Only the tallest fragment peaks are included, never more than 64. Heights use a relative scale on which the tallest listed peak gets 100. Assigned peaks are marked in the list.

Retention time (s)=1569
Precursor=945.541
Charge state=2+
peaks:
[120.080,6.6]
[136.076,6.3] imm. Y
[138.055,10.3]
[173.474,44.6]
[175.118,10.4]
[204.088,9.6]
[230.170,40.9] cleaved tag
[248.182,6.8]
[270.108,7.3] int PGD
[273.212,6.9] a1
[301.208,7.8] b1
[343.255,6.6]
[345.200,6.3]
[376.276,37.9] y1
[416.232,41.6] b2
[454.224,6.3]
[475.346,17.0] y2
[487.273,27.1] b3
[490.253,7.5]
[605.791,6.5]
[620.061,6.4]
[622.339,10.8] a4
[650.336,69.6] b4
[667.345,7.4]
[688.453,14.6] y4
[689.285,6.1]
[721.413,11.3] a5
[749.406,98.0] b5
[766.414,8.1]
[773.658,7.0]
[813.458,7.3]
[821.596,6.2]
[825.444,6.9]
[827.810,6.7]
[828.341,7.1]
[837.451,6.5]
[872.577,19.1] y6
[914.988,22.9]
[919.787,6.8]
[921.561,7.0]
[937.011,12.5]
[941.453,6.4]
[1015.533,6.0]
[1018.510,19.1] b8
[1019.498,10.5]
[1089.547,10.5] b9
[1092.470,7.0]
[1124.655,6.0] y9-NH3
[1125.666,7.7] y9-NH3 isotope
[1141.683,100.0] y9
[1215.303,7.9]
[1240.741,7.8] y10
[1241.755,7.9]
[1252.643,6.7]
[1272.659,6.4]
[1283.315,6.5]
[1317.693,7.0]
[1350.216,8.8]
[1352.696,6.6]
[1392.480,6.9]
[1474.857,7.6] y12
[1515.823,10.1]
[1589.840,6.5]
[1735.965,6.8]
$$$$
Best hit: (tmt)-ADAYVPGDAINVVK(tmt)
Conf.: 0.99
Elemental formula: C80[13C]8H142N18[15N]2O25 | Share of listed intensity explained: 61% | Residues the ladder does not order: P6-D8, N11-V12

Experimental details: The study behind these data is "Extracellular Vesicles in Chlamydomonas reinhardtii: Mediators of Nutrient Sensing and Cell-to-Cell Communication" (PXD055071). Species sampled: Chlamydomonas reinhardtii. Sample conditions: material: extracellular vesicles from culture medium. Digest: trypsin. Tandem mass spectra were obtained on Orbitrap Fusion by means of HCD fragmentation.